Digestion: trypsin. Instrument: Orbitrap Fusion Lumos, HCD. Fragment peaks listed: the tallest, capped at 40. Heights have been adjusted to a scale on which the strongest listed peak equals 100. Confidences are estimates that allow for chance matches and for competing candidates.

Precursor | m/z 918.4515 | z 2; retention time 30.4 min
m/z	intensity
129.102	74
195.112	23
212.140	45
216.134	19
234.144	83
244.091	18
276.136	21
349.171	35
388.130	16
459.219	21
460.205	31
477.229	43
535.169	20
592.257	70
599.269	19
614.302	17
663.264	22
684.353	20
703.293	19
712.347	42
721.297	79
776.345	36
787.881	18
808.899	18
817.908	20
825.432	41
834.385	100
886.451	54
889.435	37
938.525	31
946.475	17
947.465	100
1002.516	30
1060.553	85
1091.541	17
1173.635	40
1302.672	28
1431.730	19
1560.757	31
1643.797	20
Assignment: KM[Oxidation]EEEILLLEDQN[Deamidated]SK
Est. probability: 0.99
Not ruled out: -
Theoretical neutral mass: 1834.8870 Da
Mass error: +0.8 ppm
Explained intensity: 88%
Cleavages seen: 12 of 14
Precursor neutral mass: 1834.888 Da
Annotated peaks:
129.102	74	y1-H2O
195.112	23	none
212.140	45	b2-CH4SO
216.134	19	y2-H2O
234.144	83	y2
244.091	18	internal DQ
276.136	21	b2
349.171	35	y3
388.130	16	none
459.219	21	y4-H2O
460.205	31	y4-NH3
477.229	43	y4
535.169	20	internal M[Oxidation]EEE
592.257	70	y5
599.269	19	b5-CH4SO
614.302	17	b10-NH3 2+
663.264	22	b5
684.353	20	none
703.293	19	y6-H2O
712.347	42	b6-CH4SO
721.297	79	y6
776.345	36	b6
787.881	18	none
808.899	18	none
817.908	20	none
825.432	41	b7-CH4SO
834.385	100	y7
886.451	54	p-CH4SO 2+
889.435	37	b7
938.525	31	none
946.475	17	none
947.465	100	y8
1002.516	30	b8
1060.553	85	y9
1091.541	17	none
1173.635	40	y10
1302.672	28	y11
1431.730	19	y12
1560.757	31	y13
1643.797	20	y14-CH4SO